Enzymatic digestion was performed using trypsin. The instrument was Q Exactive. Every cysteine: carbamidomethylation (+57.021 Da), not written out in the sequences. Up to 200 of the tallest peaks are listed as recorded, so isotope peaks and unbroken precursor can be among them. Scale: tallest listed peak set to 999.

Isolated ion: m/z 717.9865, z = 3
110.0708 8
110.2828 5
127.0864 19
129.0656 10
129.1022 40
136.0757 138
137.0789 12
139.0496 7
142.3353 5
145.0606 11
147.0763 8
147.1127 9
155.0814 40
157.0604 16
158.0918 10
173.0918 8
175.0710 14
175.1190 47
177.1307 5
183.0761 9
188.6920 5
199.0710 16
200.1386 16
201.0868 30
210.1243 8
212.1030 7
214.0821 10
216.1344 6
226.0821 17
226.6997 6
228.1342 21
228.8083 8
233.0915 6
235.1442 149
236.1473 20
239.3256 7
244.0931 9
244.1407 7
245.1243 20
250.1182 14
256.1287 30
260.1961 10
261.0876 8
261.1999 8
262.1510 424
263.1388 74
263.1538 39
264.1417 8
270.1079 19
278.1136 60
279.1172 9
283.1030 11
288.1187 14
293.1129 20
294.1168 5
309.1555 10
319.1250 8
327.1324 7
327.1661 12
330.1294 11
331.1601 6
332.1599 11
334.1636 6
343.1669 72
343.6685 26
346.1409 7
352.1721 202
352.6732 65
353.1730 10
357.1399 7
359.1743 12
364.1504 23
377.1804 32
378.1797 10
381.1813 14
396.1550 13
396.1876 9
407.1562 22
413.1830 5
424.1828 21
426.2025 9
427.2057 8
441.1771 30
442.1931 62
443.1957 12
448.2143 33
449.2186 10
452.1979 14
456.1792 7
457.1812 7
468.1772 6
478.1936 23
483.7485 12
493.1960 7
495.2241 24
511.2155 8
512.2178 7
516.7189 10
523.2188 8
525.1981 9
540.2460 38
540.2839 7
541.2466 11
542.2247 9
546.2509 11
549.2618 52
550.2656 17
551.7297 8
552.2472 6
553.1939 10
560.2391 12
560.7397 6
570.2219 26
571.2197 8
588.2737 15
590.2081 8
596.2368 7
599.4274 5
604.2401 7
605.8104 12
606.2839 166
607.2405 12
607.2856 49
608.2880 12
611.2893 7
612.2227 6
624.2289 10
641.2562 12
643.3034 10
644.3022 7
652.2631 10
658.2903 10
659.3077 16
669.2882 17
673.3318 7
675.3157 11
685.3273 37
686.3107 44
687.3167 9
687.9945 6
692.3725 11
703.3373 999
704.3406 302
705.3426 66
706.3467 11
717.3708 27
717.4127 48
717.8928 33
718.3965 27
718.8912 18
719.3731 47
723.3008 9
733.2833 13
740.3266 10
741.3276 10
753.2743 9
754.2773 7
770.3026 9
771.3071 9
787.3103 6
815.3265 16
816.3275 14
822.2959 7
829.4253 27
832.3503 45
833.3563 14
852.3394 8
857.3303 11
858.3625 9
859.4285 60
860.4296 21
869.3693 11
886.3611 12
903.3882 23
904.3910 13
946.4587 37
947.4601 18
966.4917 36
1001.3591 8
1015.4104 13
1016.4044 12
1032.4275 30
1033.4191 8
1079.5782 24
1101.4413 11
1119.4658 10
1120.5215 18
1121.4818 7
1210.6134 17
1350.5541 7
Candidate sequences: {"YVYNYEAESSSGVPGTADSR": 0.95}
Modified residues: none; Elemental formula: C92H134N24O36; Theoretical neutral mass: 2150.9393 Da; Intensity explained: 77%; Cleavages seen: 17 of 19; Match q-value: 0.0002
What each peak is:
- y1 +R, 175.1190
- y2 +S, 262.1510
- y3 +D, 377.1804
- y4 +A, 448.2143
- y5 +T, 549.2618
- y6 +G, 606.2839
- y7 +P, 703.3373
- y7^2, 352.1721
- y9 +GV, 859.4285
- y10 +S, 946.4587
- y12 +SS, 1120.5215
- b2 +YV, 263.1388
- b3 +Y, 426.2025
- b4 +N, 540.2460
- b6 +YE, 832.3503
- b7 +A, 903.3882
- b8 +E, 1032.4275
- b9 +S, 1119.4658
- b12 +SSG, 1350.5541
- y1-NH3, 158.0918
- y2-H2O, 244.1407
- y6-H2O, 588.2737
- y7-H2O, 685.3273
- y7-NH3, 686.3107
- y7-H2O^2, 343.1669
- y12-NH3^2, 552.2472
- b4-NH3, 523.2188
- b6-NH3, 815.3265
- b7-NH3, 886.3611
- b8-NH3, 1015.4104
- a2, 235.1442
- int. PG-CO, 127.0864
- int. SG, 145.0606
- int. SS-CO, 147.0763
- int. PG, 155.0814
- int. SS-H2O, 157.0604
- int. TA, 173.0918
- int. SS, 175.0710
- int. EA-H2O, 183.0761
- int. EA, 201.0868
- int. YN-CO, 250.1182
- int. PGT, 256.1287
- int. AES-H2O, 270.1079
- int. YN, 278.1136
- int. AES, 288.1187
- int. YE, 293.1129
- int. SSSG, 319.1250
- int. PGTA, 327.1661
- int. EAE, 330.1294
- int. SSGV, 331.1601
- int. YEA-H2O, 346.1409
- int. YEA, 364.1504
- int. NYE, 407.1562
- int. YNY, 441.1771
- int. PGTAD, 442.1931
- int. NYEA, 478.1936
- int. YEAE, 493.1960
- int. YNYE, 570.2219
- immonium Y, 136.0757
- immonium Y M+1, 137.0789
- a2 M+1, 236.1473
- y2 M+1, 263.1538
- b2 M+1, 264.1417
- int. YN M+1, 279.1172
- int. YE M+1, 294.1168
- y7-H2O^2 M+1, 343.6685
- y7^2 M+1, 352.6732
- y7^2 M+2, 353.1730
- int. PGTAD M+1, 443.1957
- y4 M+1, 449.2186
- b4 M+1, 541.2466
- y5 M+1, 550.2656
- int. YNYE M+1, 571.2197
- y6 M+1, 607.2856
- y6 M+2, 608.2880
- y7-NH3 M+1, 687.3167
- y7 M+1, 704.3406
- y7 M+2, 705.3426
- y7 M+3, 706.3467
- b6-NH3 M+1, 816.3275
- b6 M+1, 833.3563
- y9 M+1, 860.4296
- b7 M+1, 904.3910
- y10 M+1, 947.4601